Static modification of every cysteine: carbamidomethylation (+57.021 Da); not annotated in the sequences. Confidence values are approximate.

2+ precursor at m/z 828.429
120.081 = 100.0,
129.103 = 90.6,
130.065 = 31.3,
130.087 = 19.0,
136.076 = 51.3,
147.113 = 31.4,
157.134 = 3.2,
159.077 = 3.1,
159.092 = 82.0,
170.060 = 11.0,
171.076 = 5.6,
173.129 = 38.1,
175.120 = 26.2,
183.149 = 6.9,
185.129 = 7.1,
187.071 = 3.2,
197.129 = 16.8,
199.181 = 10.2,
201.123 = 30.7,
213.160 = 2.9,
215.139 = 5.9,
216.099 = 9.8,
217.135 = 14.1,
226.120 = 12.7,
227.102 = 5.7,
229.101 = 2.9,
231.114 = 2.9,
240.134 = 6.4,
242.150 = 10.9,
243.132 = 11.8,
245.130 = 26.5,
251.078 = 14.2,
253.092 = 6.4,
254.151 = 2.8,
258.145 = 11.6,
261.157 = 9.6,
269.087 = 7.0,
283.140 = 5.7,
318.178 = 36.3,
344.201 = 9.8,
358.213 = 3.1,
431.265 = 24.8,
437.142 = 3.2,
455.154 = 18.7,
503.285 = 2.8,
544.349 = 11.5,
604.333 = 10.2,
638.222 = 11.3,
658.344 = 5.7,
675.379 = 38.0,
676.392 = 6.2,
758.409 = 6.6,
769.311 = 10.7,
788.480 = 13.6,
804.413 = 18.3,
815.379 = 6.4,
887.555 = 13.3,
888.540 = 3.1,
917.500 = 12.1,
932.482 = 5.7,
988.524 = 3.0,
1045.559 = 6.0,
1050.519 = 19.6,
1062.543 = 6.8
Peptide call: DH(+15.99)ADSNIVIMLIGNK, probability 40%
Labelled peaks: 129.103 y1-H2O | 675.379 y6 | 318.178 y3 | 147.113 y1 | 431.265 y4 | 130.087 y1-NH3 | 455.154 b4 | 251.078 b2-H2O | 788.480 y7 | 887.555 y8 | 544.349 y5 | 638.222 b6-H2O | 769.311 b7 | 344.201 int. VIM | 261.157 y2 | 269.087 b2 | 437.142 b4-H2O

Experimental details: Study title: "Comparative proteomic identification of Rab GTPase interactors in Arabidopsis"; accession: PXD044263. The sample was obtained from Arabidopsis thaliana. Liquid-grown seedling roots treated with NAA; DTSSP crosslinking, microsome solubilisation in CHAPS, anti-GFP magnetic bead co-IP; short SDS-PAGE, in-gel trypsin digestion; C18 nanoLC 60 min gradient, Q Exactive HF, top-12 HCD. Proteolysis: trypsin.